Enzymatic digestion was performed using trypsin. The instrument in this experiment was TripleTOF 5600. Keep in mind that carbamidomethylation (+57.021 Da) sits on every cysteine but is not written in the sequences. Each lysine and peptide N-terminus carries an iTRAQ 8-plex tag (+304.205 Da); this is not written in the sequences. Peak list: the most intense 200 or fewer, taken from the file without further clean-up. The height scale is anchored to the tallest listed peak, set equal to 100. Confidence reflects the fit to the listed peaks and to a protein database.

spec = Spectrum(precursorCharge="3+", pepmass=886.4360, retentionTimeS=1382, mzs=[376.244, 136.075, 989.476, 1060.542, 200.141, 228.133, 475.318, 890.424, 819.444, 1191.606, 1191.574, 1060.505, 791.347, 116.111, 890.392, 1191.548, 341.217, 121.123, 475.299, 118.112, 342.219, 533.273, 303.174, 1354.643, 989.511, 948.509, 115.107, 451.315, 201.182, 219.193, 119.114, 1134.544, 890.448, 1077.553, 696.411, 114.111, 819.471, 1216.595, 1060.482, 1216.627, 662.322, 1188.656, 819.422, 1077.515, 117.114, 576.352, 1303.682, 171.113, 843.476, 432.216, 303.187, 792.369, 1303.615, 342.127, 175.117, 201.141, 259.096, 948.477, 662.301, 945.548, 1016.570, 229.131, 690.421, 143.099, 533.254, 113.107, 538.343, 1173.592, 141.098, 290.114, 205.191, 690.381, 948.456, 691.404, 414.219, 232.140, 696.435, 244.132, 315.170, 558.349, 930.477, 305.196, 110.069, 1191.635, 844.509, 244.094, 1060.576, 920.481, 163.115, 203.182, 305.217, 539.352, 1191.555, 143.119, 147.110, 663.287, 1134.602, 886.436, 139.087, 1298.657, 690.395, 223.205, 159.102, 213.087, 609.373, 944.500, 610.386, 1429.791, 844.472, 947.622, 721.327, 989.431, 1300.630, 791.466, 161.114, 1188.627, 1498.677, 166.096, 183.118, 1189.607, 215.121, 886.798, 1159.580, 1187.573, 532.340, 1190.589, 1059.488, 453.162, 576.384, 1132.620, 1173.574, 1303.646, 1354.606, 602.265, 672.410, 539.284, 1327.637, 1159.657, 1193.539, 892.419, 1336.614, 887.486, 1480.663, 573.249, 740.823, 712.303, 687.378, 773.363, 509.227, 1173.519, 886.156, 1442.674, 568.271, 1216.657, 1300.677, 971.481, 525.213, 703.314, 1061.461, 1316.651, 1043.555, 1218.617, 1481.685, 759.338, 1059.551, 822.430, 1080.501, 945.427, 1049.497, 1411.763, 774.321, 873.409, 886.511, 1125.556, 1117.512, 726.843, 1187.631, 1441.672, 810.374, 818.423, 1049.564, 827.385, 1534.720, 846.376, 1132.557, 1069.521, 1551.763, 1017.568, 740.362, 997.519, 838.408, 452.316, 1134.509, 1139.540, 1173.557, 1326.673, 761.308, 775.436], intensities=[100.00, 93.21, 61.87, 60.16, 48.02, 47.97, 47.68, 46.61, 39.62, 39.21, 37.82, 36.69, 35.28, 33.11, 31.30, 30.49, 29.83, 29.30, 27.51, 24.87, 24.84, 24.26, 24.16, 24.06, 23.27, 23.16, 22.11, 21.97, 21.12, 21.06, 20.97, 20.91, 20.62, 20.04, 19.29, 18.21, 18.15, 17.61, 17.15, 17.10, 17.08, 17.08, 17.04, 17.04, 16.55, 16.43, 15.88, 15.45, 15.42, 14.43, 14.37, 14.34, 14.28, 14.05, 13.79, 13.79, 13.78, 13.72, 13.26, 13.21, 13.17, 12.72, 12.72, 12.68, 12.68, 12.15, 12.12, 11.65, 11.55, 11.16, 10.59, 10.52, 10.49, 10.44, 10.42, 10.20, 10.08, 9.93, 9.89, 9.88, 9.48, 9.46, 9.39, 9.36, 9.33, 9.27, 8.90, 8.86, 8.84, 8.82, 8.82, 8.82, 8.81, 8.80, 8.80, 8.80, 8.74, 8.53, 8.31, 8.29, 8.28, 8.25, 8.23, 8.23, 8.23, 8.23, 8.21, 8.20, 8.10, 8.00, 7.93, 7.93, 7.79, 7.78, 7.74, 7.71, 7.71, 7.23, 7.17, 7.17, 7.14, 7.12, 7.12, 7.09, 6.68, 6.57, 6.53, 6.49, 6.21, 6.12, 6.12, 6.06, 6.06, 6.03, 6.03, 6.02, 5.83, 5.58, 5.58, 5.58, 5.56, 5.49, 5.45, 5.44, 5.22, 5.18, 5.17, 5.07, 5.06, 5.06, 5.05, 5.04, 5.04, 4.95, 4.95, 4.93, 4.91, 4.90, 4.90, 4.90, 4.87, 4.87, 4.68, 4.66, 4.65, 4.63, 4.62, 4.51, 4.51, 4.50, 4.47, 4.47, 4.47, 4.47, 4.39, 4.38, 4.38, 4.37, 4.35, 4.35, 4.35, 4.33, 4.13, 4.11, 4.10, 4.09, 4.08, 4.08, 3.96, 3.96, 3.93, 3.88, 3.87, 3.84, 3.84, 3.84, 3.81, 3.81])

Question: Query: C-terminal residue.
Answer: R, that is, arginine.

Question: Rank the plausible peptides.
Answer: AVTNEEEGGYSGVAVVEETEAGR (0.99)

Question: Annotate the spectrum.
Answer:
- reporter, 113.11
- reporter, 114.11
- reporter, 115.11
- reporter, 116.11
- reporter, 117.11
- reporter, 118.11
- reporter, 119.11
- imm. Y, 136.08
- internal VA, 171.11
- y1, 175.12
- internal GVA, 228.13
- y2, 232.14
- internal NE, 244.09
- y3, 303.17
- b1, 376.24
- y4, 432.22
- b2, 475.32
- y5, 533.27
- b3-18, 558.35
- y6, 662.30
- b4, 690.42
- y7-17, 774.32
- y7, 791.35
- b5, 819.44
- y8-17, 873.41
- y8, 890.42
- b6-18, 930.48
- b6, 948.51
- y9-18, 971.48
- y9, 989.48
- b7-17, 1060.51
- y10, 1060.54
- b7, 1077.55
- b8-17, 1117.51
- b8, 1134.54
- y11, 1159.58
- b9-18, 1173.59
- b9, 1191.57
- y12, 1216.63
- y13, 1303.65
- b10-18, 1336.61
- b10, 1354.64
- b11, 1441.67
- b11 13C, 1442.67
- b12-18, 1480.66
- b12-17, 1481.69
- b12, 1498.68

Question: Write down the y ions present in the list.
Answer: y1, y2, y3, y4, y5, y6, y7, y8, y9, y10, y11, y12 and y13.

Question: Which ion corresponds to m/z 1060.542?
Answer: m/z 1060.542, ion y10, the last 10 residues (AVVEETEAGR), charge 1+.